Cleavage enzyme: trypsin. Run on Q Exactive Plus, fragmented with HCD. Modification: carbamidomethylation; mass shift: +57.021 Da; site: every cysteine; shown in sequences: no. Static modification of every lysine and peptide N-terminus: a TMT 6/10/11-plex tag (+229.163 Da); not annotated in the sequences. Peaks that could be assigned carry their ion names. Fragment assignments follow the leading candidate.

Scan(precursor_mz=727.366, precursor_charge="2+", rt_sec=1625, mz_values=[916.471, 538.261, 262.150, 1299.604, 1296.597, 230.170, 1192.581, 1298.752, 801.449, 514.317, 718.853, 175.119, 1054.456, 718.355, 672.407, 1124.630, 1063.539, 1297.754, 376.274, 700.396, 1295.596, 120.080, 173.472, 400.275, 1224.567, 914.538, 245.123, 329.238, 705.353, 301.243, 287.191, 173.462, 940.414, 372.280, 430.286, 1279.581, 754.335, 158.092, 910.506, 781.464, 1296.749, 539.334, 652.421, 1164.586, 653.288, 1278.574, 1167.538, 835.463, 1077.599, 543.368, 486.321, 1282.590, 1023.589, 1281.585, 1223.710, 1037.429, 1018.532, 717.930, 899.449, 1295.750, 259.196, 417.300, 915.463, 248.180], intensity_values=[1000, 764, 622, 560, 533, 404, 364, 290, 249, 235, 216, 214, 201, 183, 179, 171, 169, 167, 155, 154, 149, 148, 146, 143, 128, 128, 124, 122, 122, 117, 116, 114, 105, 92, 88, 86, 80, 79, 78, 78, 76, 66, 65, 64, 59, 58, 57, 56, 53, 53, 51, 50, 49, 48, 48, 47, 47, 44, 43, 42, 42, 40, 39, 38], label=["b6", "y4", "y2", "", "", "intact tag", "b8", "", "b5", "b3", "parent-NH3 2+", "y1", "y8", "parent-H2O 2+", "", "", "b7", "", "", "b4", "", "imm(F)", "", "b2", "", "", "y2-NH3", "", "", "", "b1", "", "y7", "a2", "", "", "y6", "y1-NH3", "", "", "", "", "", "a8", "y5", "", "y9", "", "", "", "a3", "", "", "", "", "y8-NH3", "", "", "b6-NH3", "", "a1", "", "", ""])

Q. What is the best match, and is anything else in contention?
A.
* GLNWTDFESR, very high, 99%
Probable co-eluting peptide: VTLEELYK, 2+, precursor 726.94. Ions: y1 376.274, b2 430.286, y2 539.334, b3 543.368, y3 652.421, b4 672.407, y4 781.464, y5 910.506, b6 914.538, y6 1023.589, b7 1077.599, y7 1124.630